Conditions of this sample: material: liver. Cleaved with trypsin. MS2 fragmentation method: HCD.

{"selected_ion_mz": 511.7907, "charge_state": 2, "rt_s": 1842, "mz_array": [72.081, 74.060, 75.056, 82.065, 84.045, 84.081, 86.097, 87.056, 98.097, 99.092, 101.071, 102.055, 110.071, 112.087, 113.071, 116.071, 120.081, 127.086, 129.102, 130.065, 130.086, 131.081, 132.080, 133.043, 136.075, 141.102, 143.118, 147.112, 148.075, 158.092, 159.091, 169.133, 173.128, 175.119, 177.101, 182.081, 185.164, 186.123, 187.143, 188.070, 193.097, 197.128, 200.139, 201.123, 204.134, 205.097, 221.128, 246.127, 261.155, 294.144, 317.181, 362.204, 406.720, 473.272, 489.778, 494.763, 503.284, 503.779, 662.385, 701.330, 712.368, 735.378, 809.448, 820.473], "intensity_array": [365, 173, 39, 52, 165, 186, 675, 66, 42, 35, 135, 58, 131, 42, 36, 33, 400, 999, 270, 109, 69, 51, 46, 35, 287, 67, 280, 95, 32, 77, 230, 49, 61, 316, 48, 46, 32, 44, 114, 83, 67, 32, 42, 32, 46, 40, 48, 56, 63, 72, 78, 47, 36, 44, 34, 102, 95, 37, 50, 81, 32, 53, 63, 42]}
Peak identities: [(175.119, "y1 +R"), (662.385, "y6"), (809.448, "y7 +F"), (735.378, "b6"), (158.092, "y1-NH3"), (503.284, "p-NH3²⁺"), (72.081, "imm(V)"), (74.060, "imm(T)"), (86.097, "imm(L/I)"), (112.087, "imm(R-NH3)"), (120.081, "imm(F)")]
Top hit: (+57.02)-RFSVSTLR
Confidence: low, 40%
Runners-up: none found